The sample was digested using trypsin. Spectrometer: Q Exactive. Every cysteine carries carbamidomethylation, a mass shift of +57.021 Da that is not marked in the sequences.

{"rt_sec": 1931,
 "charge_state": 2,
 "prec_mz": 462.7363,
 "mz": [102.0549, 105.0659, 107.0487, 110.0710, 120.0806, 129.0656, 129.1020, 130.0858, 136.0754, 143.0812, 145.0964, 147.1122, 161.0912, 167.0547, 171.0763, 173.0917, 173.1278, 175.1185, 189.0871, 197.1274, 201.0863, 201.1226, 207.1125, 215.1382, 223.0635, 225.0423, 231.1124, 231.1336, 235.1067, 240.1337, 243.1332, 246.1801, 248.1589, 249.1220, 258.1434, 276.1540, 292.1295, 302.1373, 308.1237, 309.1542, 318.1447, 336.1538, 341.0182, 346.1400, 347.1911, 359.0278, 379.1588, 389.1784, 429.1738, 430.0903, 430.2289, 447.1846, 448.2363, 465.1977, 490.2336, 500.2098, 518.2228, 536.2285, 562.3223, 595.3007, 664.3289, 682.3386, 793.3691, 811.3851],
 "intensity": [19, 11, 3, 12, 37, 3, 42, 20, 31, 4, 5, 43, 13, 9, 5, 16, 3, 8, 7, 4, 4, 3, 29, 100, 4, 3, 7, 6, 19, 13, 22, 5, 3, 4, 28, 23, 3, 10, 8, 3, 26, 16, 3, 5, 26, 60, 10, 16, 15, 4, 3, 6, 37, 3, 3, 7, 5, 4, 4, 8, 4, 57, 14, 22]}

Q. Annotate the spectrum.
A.
147.1122: y1
276.1540: y2
347.1911: y3
448.2363: y4
595.3007: y5
682.3386: y6
811.3851: y7
243.1332: b2
129.1020: y1-H2O
130.0858: y1-NH3
258.1434: y2-H2O
430.2289: y4-H2O
664.3289: y6-H2O
793.3691: y7-H2O
215.1382: a2
145.0964: internal TA-CO
173.0917: internal TA
201.0863: internal AE
207.1125: internal SF-CO
231.1124: internal FT-H2O
235.1067: internal SF
249.1220: internal FT
318.1447: internal SFT-H2O
336.1538: internal SFT
465.1977: internal ESFT
102.0549: imm. E
120.0806: imm. F

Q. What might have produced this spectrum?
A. IESFTAEK
Estimated probability: 0.99

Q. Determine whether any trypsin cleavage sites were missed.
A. No missed cleavages.

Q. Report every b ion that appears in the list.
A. b2.

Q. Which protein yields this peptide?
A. Solute-binding protein family 5 domain-containing protein (HMPREF9195_01998, A0AA87TE60, Treponema medium), residues 218 to 225.